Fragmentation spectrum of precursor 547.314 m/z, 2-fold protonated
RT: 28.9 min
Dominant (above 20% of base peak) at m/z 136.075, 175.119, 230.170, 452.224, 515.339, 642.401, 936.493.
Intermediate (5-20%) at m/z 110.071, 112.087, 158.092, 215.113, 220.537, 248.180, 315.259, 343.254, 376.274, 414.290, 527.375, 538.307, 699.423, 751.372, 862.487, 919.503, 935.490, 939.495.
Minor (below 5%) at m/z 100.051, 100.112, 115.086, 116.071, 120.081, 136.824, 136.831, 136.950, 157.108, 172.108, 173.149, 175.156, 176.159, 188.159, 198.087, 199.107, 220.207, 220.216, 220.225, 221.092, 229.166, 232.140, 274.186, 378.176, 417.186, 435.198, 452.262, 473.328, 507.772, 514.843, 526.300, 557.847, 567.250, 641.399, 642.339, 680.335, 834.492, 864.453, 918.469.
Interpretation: [TMT6plex]-IALDGYGR (prob. 99%)
Share of listed intensity explained: 68%
Bonds covered: 7 of 7
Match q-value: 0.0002
Observed mass: 1092.613 Da
Fragment matches: 112.087 (R-NH3 immonium), 136.075 (Y immonium), 157.108 (y1-H2O), 158.092 (y1-NH3), 175.119 (y1), 215.113 (y2-NH3), 221.092 (int. GY), 230.170 (cleaved tag), 232.140 (y2), 315.259 (a1), 343.254 (b1), 378.176 (y3-NH3), 414.290 (b2), 435.198 (y4-NH3), 452.224 (y4), 527.375 (b3), 538.307 (prec-H2O++), 567.250 (y5), 642.401 (b4), 680.335 (y6), 699.423 (b5), 751.372 (y7), 834.492 (a6), 862.487 (b6), 919.503 (b7)

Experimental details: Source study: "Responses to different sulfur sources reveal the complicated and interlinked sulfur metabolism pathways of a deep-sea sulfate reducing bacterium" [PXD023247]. Sample: Oceanidesulfovibrio marinus. Experimental condition: run type: fraction series; strain: CS1; material: cells. Proteins were cut into peptides with trypsin. The instrument in this experiment was Q Exactive Plus; ions were fragmented by HCD.